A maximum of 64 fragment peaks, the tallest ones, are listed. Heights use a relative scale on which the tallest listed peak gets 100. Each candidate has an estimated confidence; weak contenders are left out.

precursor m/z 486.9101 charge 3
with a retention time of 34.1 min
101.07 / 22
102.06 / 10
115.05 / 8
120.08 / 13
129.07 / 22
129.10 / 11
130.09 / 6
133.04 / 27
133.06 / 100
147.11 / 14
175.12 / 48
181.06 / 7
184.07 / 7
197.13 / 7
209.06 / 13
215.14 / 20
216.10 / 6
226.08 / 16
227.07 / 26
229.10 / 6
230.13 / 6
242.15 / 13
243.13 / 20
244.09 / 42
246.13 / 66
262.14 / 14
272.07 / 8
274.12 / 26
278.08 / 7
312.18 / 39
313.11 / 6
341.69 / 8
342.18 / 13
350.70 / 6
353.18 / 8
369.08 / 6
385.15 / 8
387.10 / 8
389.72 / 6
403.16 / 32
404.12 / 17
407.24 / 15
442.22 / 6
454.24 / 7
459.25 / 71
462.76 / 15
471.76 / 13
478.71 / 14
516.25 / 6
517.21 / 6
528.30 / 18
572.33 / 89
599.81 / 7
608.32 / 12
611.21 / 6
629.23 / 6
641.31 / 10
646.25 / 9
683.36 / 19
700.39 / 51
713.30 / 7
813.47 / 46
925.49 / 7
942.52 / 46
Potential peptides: {"DQC(cam)LELQLFHR": "very strong, 99%"}
Formula: C63H99N19O19S; Mass error: -0.0 ppm; Explained intensity: 75%; Bond coverage: 9 of 10; From protein: Spectrin alpha chain, non-erythrocytic 1 (SPTAN1, Q13813); Position in protein: 1442-1452; Stretches of unproven order: D1-Q2
Labelled peaks: 175.12 y1; 312.18 y2; 459.25 y3; 230.13 y3++; 572.33 y4; 700.39 y5; 350.70 y5++; 813.47 y6; 407.24 y6++; 942.52 y7; 471.76 y7++; 528.30 y8++; 608.32 y9++; 244.09 b2; 404.12 b3; 517.21 b4; 646.25 b5; 442.22 y3-NH3; 683.36 y5-NH3; 342.18 y5-NH3++; 925.49 y7-NH3; 462.76 y7-H2O++; 599.81 y9-NH3++; 226.08 b2-H2O; 227.07 b2-NH3; 387.10 b3-NH3; 629.23 b5-NH3; 216.10 a2; 215.14 int LE-CO; 242.15 int LQ; 243.13 int LE; 246.13 int C(cam)L-CO; 274.12 int C(cam)L; 385.15 int C(cam)LE-H2O; 403.16 int C(cam)LE; 516.25 int C(cam)LEL; 101.07 Q immonium; 102.06 E immonium; 120.08 F immonium; 133.04 C(cam) immonium

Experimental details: This sample is of Homo sapiens origin. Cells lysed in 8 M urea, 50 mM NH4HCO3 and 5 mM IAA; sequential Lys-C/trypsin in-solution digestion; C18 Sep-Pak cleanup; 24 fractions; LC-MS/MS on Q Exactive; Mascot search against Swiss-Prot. Experimental condition: run type: fraction series; strain: Hep3B; material: cells; health: hepatocellular carcinoma; method: Q Exactive, data-dependent LC-MS/MS; fraction: fraction 6. The peptide ions were fragmented by HCD.